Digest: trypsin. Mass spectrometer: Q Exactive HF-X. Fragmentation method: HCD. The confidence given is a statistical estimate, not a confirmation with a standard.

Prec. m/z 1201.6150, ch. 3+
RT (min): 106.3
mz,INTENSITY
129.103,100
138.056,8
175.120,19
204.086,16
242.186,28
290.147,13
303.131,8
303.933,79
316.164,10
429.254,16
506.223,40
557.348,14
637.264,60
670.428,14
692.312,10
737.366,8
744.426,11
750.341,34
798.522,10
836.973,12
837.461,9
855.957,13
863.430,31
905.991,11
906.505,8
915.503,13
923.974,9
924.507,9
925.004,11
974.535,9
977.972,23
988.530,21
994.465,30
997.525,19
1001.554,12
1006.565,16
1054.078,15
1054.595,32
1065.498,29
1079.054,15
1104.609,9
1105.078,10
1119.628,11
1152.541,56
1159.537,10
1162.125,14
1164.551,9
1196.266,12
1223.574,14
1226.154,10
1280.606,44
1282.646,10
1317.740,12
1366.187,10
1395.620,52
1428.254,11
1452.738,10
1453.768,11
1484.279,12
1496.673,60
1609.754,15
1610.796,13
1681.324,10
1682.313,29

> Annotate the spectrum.
175.120 y(1), 242.186 b(2), 290.147 y(2), 316.164 int(PAF), 429.254 int(AMLI), 506.223 y(4), 557.348 b(5), 637.264 y(5), 670.428 b(6), 744.426 b(14)++, 750.341 y(6), 798.522 b(7), 836.973 b(16)++, 863.430 y(7), 915.503 b(18)-NH3++, 988.530 b(19)-H2O++, 994.465 y(8), 997.525 b(19)++, 1054.078 b(20)++, 1065.498 y(9), 1104.609 b(21)++, 1152.541 y(10), 1162.125 b(22)++, 1223.574 y(11), 1226.154 b(24)++, 1280.606 y(12), 1395.620 y(13), 1496.673 y(14), 1609.754 y(15), 1681.324 y(32)++

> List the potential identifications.
  LKPAFIKPYGTVTAANSSFLTDGASAMLIMSEDR (99%)

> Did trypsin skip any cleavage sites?
Zero missed sites.

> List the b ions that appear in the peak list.
b2, b5, b6, b7, b14, b16, b19, b20, b21, b22 and b24.

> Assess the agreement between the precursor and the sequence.
The computed m/z is 1201.6126; the error is therefore +2.0 ppm.